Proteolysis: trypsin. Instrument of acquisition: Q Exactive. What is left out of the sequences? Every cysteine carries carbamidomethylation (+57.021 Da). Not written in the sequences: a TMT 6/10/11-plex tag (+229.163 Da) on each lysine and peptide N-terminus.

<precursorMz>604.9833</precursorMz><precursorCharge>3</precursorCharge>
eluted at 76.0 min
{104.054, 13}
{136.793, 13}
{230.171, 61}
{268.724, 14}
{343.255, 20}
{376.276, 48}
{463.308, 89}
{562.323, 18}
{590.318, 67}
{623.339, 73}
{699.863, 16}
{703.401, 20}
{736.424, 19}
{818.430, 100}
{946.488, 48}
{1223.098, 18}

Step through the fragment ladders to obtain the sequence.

Precursor record: m/z 604.9833 | charge 3+ | neutral mass 1811.928 Da.

From the C-terminus, the y series, with water plus one proton (19.018) as its origin:
y1 376.276: +357.258 = K(+229.16)
y2 463.308: +87.032 = S
y3 623.339: +160.031 = C(+57.02)
y4 736.424: +113.085 = L/I
Step from the final y ion to the whole peptide (MH+): 1076.51 = an unread stretch

From a start of one proton (1.007), the b ions read from the N-terminal end:
b1 343.255: +342.248 = L/I with the terminal +229.16
b3 590.318: +247.063 = possibly C(+57.02) + S
b4 703.401: +113.083 = L/I
b5 818.430: +115.029 = D
b6 946.488: +128.058 = Q

Between the cleavages of b 946.488 and y 736.424, by the precursor mass: 131.03 = M

Putting the steps together: L<gap 247.063>LDQMLCSK. This is not a full sequence. Mass does not tell L from I, so L stands for either.

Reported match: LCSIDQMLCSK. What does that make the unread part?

247.063: C[Carbamidomethyl]S, 247.063 by calculation
Its calculated mass is 1811.935 Da, and the precursor gives 1811.928.

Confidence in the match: 99%
Peak annotations: 376.28 (y1 +K), 463.31 (y2 +S), 623.34 (y3 +C), 736.42 (y4 +L), 343.26 (b1 +L), 590.32 (b3 +CS), 703.40 (b4 +I), 818.43 (b5 +D), 946.49 (b6 +Q), 562.32 (a3), 104.05 (imm M), 230.17 (tag ion)